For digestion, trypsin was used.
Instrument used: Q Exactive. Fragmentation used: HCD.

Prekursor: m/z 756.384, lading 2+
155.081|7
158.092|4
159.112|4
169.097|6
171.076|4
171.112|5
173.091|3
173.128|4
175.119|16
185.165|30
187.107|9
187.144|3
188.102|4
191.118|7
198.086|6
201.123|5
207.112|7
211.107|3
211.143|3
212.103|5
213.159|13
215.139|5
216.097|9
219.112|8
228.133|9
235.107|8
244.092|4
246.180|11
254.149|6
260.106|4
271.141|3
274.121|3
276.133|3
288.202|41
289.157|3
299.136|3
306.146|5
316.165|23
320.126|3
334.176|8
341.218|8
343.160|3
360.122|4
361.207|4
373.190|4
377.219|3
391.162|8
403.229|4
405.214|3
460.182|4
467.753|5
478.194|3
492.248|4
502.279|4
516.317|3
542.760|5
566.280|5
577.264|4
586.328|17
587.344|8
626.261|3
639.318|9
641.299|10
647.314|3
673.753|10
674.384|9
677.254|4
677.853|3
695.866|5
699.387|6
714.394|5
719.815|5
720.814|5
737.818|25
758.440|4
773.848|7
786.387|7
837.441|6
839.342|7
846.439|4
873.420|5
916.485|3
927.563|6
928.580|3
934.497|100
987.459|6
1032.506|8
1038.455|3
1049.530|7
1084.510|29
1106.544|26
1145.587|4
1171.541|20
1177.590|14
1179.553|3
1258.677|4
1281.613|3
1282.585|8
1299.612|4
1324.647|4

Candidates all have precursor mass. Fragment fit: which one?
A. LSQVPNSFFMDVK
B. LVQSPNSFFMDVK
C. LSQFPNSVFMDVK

Answer: B
Counting the matched b and y ions gives 10 for A, 13 for B and 5 for C.

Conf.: 0.99
Peak labels: 185.165 = a2, 213.159 = b2, 246.180 = y2, 299.136 = internal SPN, 341.218 = b3, 361.207 = y3, 492.248 = y4, 542.760 = y9++, 577.264 = y10-H2O++, 639.318 = y5, 641.299 = y11-H2O++, 786.387 = y6, 873.420 = y7, 987.459 = y8, 1084.510 = y9, 1171.541 = y10, 1282.585 = y11-NH3, 1299.612 = y11